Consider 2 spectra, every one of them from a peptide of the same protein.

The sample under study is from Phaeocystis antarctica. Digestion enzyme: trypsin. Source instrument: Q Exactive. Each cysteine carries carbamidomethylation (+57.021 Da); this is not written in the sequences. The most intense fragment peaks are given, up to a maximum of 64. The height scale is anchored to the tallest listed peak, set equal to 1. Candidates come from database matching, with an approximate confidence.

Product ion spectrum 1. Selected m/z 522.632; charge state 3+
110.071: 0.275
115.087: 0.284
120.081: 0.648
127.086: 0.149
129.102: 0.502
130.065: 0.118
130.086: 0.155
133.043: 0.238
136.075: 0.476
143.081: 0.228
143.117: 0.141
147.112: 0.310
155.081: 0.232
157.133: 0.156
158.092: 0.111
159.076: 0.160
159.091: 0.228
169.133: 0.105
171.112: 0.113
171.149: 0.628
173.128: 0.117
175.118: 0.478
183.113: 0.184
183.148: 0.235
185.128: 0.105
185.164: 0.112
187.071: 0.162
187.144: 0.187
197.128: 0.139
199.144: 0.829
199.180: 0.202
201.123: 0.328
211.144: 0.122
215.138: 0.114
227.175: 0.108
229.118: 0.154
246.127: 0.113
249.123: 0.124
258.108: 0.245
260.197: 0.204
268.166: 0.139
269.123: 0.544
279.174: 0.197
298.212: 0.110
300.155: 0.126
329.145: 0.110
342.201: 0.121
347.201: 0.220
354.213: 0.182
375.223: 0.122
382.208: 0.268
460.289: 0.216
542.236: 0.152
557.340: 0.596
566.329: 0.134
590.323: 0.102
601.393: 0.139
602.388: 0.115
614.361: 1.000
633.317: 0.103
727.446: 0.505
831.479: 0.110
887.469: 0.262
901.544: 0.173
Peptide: VVVPGNLCIGPIATR
Confidence: 99%
Fragment annotation: y1 +R at 175.118; y3 +AT at 347.201; y4 +I at 460.289; y5 +P at 557.340; y5++ at 279.174; y6 +G at 614.361; y7 +I at 727.446; y8 +C at 887.469; b2 +VV at 199.144; b3 +V at 298.212; b6 +PGN at 566.329; y1-NH3 at 158.092; a2 at 171.149; int. IGP at 268.166; int. PGN at 269.123; int. PGNL at 382.208; int. PGNLC at 542.236; C(cam) immonium at 133.043

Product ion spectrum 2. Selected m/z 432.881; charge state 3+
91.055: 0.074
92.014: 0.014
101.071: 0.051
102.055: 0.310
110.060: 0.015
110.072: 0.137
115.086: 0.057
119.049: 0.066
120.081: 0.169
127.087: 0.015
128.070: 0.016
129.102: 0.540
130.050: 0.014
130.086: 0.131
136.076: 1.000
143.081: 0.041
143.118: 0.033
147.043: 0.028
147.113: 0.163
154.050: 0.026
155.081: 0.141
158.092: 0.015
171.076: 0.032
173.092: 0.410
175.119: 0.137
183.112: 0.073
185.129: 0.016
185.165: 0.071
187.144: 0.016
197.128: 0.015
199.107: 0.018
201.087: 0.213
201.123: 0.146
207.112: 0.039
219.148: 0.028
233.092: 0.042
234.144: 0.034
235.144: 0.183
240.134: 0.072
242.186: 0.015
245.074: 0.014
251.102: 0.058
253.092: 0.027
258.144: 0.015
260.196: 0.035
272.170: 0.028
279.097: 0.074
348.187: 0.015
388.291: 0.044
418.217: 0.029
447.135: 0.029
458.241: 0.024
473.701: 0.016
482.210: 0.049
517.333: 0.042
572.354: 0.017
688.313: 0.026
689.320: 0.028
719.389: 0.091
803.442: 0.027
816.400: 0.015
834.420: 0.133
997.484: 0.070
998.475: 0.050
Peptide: AEVYDSDEKLK
Confidence: 99%
Fragment annotation: y1 +K at 147.113; y2 +L at 260.196; y3 +K at 388.291; y4 +E at 517.333; y6 +SD at 719.389; y7 +D at 834.420; y8 +Y at 997.484; b2 +AE at 201.087; y1-H2O at 129.102; y1-NH3 at 130.086; y2-H2O at 242.186; a2 at 173.092; int. EK-H2O at 240.134; int. YD-CO at 251.102; int. EK at 258.144; int. YD at 279.097; int. DSDE at 447.135; E immonium at 102.055; Y immonium at 136.076

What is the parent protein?
NAD-dependent epimerase/dehydratase domain-containing protein (PANT1444_LOCUS17555, A0A7S0NBW1).

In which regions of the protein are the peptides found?
AEVYDSDEKLK (141-151), VVVPGNLCIGPIATR (185-199).

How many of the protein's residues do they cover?
A total of 26 of 332 residues (8%).